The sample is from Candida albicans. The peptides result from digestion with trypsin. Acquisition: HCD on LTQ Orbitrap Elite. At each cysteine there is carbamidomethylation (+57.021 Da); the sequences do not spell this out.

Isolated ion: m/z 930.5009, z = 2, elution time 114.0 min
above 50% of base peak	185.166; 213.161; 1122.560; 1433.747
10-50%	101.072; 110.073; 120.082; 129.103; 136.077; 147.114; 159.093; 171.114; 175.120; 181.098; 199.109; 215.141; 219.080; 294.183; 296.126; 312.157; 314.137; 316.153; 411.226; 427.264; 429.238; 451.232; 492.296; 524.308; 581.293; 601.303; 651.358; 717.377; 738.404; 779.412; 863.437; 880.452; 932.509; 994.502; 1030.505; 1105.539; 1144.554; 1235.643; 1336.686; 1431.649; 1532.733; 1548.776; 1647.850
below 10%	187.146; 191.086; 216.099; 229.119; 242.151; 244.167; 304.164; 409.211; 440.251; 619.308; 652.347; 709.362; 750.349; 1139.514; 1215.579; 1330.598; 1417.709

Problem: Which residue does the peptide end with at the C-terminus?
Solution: It is arginine (R).

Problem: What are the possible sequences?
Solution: LVVDPTIQNTQSLFER (99%)

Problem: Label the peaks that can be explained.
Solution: [(101.072, "imm Q"), (120.082, "imm F"), (171.114, "int PT-CO"), (175.120, "y1"), (181.098, "int PT-H2O"), (185.166, "a2"), (187.146, "int TI-CO"), (199.109, "int PT"), (213.161, "b2"), (215.141, "int TI"), (216.099, "int NT"), (242.151, "int IQ"), (296.126, "int DPT-H2O"), (304.164, "y2"), (312.157, "int VDP"), (314.137, "int DPT"), (411.226, "int VVDP"), (440.251, "int PTIQ"), (451.232, "y3"), (524.308, "b5"), (651.358, "y5"), (717.377, "y12^2"), (779.412, "y6"), (863.437, "y7-NH3"), (880.452, "y7"), (994.502, "y8"), (1105.539, "y9-NH3"), (1122.560, "y9"), (1235.643, "y10"), (1336.686, "y11"), (1433.747, "y12"), (1548.776, "y13"), (1647.850, "y14")]